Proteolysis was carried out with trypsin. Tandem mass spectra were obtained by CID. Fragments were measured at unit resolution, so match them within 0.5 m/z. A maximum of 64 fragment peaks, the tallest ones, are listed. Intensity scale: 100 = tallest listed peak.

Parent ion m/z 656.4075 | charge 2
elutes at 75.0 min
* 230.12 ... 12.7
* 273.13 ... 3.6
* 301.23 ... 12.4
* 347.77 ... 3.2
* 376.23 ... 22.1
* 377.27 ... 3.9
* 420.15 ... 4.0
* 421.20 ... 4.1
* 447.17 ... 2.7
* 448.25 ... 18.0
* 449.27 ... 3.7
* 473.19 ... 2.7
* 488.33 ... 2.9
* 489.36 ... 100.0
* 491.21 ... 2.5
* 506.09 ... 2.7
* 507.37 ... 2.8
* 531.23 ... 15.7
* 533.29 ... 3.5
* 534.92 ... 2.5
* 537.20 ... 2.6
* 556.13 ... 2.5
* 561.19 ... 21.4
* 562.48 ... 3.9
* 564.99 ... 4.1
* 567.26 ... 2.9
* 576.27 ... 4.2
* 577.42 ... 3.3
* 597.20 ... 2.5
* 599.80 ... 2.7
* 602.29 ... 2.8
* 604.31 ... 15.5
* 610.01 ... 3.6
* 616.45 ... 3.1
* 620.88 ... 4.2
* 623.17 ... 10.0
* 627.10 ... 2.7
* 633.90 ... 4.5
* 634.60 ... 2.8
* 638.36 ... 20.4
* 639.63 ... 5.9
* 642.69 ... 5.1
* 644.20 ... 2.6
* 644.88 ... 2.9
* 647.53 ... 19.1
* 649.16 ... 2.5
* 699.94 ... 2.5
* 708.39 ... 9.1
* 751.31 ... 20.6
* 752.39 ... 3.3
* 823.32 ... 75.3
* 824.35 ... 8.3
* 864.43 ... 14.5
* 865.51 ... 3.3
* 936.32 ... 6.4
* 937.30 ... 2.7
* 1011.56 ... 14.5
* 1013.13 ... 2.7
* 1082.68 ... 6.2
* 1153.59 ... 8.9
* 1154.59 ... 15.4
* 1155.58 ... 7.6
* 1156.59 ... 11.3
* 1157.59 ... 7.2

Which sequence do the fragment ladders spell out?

From precursor m/z 656.4075 and charge 2+, the neutral mass comes to 1310.800 Da.

Stepping through the y ions from the C-terminus, beginning from water plus a proton (19.018):
y1 376.23: +357.21 = K(+229.16)
y2 489.36: +113.13 = L/I
y3 604.31: +114.95 = D
y4 751.31: +147.00 = F
y5 864.43: +113.12 = L/I
y6 1011.56: +147.13 = F
From the last y ion up to MH+: 300.25 = A with the terminal +229.16

b-ion series, N-terminus onward, starting at 1.007 (a proton):
b1 301.23: +300.22 = A with the terminal +229.16
b2 448.25: +147.02 = F
b3 561.19: +112.94 = L/I
b4 708.39: +147.20 = F
b5 823.32: +114.93 = D
From the last b ion up to MH+ less water: 470.48 = a gap that fits K(+229.16) + L/I (order open)

Match = [+229.1629]-AFLFDLK[+229.1629], mass (calc.) = 1310.800 Da. The masses do not tell L from I, so that choice is not read from the ladders.

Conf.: 0.99
Peak assignments:
m/z 273.13: a1
m/z 301.23: b1
m/z 376.23: y1
m/z 377.27: y1 M+1
m/z 420.15: a2
m/z 448.25: b2
m/z 449.27: b2 M+1
m/z 489.36: y2
m/z 533.29: a3
m/z 561.19: b3
m/z 604.31: y3
m/z 647.53: prec-H2O++
m/z 708.39: b4
m/z 751.31: y4
m/z 752.39: y4 M+1
m/z 823.32: b5
m/z 824.35: b5 M+1
m/z 864.43: y5
m/z 865.51: y5 M+1
m/z 1011.56: y6